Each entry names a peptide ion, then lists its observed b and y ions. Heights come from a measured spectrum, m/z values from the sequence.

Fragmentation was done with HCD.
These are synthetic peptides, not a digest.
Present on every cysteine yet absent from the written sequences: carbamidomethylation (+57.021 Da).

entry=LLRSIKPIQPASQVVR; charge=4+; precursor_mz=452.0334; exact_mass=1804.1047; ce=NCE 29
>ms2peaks
175.119 | 24 y1
187.132 | 3 y3 2+
227.175 | 7 b2
274.187 | 37 y2
294.677 | 4 y5 2+
350.566 | 20 b9 3+
356.247 | 2 b6 2+
373.256 | 56 y3
378.722 | 13 y7 2+
382.917 | 6 b10 3+
404.774 | 4 b7 2+
435.606 | 4 b12 3+
442.751 | 3 y8 2+
461.316 | 23 b8 2+
501.314 | 20 y4
525.345 | 88 b9 2+
583.393 | 17 b5
588.346 | 100 y5
609.390 | 14 b11 2+
652.906 | 9 b12 2+
659.383 | 9 y6
711.488 | 12 b6
716.935 | 8 b13 2+
756.436 | 13 y7
921.624 | 2 b8
1049.683 | 2 b9
$$$$

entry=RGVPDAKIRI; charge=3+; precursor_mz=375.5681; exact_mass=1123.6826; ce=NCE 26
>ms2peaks
132.102 | 1 y1
205.629 | 1 b4 2+
214.130 | 1 b2
263.143 | 1 b5 2+
265.195 | 10 y4 2+
288.203 | 7 y2
300.713 | 85 y5 2+
313.198 | 22 b3
401.287 | 46 y3
406.753 | 5 y7 2+
410.251 | 1 b4
456.287 | 1 y8 2+
525.278 | 100 b5
529.382 | 14 y4
596.315 | 8 b6
600.419 | 8 y5
715.446 | 5 y6
812.499 | 1 y7
$$$$

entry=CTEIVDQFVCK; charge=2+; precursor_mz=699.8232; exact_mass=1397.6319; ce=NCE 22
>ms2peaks
147.113 | 21 y1
262.086 | 46 b2
307.143 | 33 y2
391.128 | 58 b3
406.212 | 15 y3
504.212 | 42 b4
553.280 | 16 y4
569.284 | 6 y9 2+
603.281 | 20 b5
796.366 | 65 y6
895.434 | 100 y7
1008.518 | 45 y8
1092.503 | 16 b9
1137.561 | 50 y9
1252.534 | 16 b10
$$$$

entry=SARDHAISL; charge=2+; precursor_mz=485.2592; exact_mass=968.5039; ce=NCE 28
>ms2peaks
110.071 | 1 Imm-H
132.102 | 8 y1
219.134 | 37 y2
284.135 | 19 b5 2+
315.178 | 1 b3
319.654 | 100 b6 2+
332.218 | 4 y3
376.196 | 57 b7 2+
403.255 | 1 y4
419.712 | 46 b8 2+
430.204 | 3 b4
567.263 | 20 b5
638.300 | 68 b6
751.385 | 36 b7
811.442 | 1 y7
838.417 | 3 b8
$$$$

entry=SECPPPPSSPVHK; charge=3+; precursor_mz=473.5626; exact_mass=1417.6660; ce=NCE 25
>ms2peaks
147.113 | 7 y1
217.082 | 29 b2
284.166 | 7 y5 2+
284.172 | 7 y2
376.208 | 4 y7 2+
377.113 | 24 b3
424.735 | 20 y8 2+
480.293 | 8 y4
521.788 | 100 y10 2+
567.325 | 6 y5
571.218 | 26 b5
601.803 | 24 y11 2+
654.357 | 11 y6
751.410 | 39 y7
848.462 | 13 y8
945.515 | 7 y9
$$$$

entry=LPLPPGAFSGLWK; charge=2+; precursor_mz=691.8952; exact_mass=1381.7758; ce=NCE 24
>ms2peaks
147.113 | 2 y1
211.144 | 29 b2
324.228 | 20 b3
333.192 | 3 y2
421.281 | 5 b4
481.758 | 3 y9 2+
503.298 | 1 y4
530.285 | 100 y10 2+
575.355 | 1 b6
586.827 | 7 y11 2+
590.330 | 1 y5
635.353 | 8 y12 2+
646.392 | 1 b7
737.398 | 1 y6
793.461 | 1 b8
808.435 | 1 y7
865.457 | 2 y8
880.493 | 1 b9
937.514 | 1 b10
962.509 | 14 y9
1050.598 | 3 b11
1059.562 | 40 y10
1172.646 | 7 y11
1236.678 | 1 b12
1269.699 | 1 y12
$$$$

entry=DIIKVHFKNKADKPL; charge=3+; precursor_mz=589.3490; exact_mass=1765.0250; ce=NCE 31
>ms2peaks
132.102 | 6 y1
229.118 | 39 b2
229.155 | 83 y2
342.202 | 7 b3
353.716 | 3 b6 2+
357.250 | 10 y3
393.229 | 9 y7 2+
427.250 | 2 b7 2+
457.277 | 7 y8 2+
470.297 | 3 b4
472.277 | 4 y4
491.298 | 16 b8 2+
530.811 | 6 y9 2+
543.314 | 8 y5
548.319 | 4 b9 2+
569.366 | 9 b5
599.341 | 25 y10 2+
612.367 | 7 b10 2+
647.885 | 9 b11 2+
648.875 | 28 y11 2+
671.409 | 7 y6
705.399 | 18 b12 2+
706.425 | 15 b6
712.922 | 47 y12 2+
769.446 | 100 b13 2+
769.464 | 100 y13 2+
785.452 | 12 y7
853.493 | 6 b7
913.547 | 4 y8
1060.615 | 4 y9
1197.674 | 4 y10
$$$$

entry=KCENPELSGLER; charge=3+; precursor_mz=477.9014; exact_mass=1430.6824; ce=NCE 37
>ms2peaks
175.119 | 36 y1
209.126 | 1 y3 2+
266.613 | 2 b4 2+
281.153 | 1 y5 2+
289.133 | 8 b2
304.162 | 10 y2
315.139 | 2 b5 2+
417.246 | 9 y3
418.175 | 8 b3
474.267 | 41 y4
532.218 | 68 b4
561.299 | 100 y5
629.271 | 4 b5
674.383 | 68 y6
758.314 | 21 b6
803.426 | 7 y7
871.398 | 1 b7
$$$$

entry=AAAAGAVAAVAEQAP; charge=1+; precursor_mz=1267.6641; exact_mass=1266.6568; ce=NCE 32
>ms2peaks
143.081 | 10 b2
214.119 | 9 b3
285.156 | 14 b4
342.177 | 41 b5
413.214 | 65 b6
512.283 | 100 b7
583.320 | 96 b8
654.357 | 81 b9
753.425 | 24 b10
$$$$

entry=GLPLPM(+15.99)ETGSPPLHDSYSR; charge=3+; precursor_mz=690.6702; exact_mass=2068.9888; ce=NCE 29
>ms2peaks
171.113 | 5 b2
175.119 | 3 y1
268.166 | 20 b3
381.250 | 5 b4
382.670 | 8 y6 2+
425.214 | 1 y3
487.738 | 2 y8 2+
512.246 | 7 y4
536.265 | 21 y9 2+
579.781 | 3 y10 2+
608.291 | 2 y11 2+
627.273 | 9 y5
658.815 | 9 y12 2+
723.336 | 8 y13 2+
764.332 | 12 y6
796.854 | 6 y14 2+
845.380 | 100 y15 2+
877.416 | 2 y7
901.923 | 5 y16 2+
950.449 | 10 y17 2+
974.469 | 8 y8
1071.522 | 22 y9
1158.554 | 3 y10
1215.575 | 5 y11
1316.623 | 3 y12
1445.666 | 4 y13
$$$$